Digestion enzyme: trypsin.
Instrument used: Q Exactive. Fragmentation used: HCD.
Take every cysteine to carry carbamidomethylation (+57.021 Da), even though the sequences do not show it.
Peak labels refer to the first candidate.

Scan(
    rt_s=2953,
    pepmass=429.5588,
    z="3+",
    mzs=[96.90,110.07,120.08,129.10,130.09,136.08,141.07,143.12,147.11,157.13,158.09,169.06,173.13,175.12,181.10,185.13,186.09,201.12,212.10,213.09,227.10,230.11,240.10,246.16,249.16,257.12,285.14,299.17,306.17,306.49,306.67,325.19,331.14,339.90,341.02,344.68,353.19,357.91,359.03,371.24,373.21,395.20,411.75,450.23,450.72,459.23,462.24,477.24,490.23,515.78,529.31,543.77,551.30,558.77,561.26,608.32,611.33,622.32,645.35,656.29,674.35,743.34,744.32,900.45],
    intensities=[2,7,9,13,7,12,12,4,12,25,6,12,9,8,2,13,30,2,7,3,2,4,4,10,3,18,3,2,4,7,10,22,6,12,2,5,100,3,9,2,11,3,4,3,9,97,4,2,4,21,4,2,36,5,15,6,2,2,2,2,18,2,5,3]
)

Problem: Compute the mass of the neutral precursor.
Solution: Subtract 1.00728 from the m/z and multiply the result by 3: 1285.655 Da.

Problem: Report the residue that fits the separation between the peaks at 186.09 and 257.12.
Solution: The match is alanine (A): gap 71.03, residue mass 71.04.

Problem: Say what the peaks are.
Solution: y1 (175.12), y3 (395.20), y6++ (353.19), y8++ (459.23), y9++ (515.78), y11++ (608.32), b2 (186.09), b3 (257.12), y6-NH3++ (344.68), y8-NH3++ (450.72), b2-NH3 (169.06), b3-NH3 (240.10), a2 (158.09), internal-AI-CO (157.13), internal-AI (185.13), internal-PD (213.09), internal-NAI (299.17), imm(Y) (136.08)

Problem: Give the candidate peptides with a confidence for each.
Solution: ANAIPDGPRGYR
Certainty: 0.98
Close rivals: none close

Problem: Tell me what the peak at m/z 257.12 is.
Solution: Peak m/z 257.12 -> b3: the first 3 residues (ANA), charge 1+.

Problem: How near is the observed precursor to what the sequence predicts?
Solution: Expected m/z 429.5582; deviation +1.4 ppm.

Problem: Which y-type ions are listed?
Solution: y1, y3, y6, y8, y9 and y11.

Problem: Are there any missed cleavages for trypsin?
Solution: Cleavage did not occur after R9; the total is 1.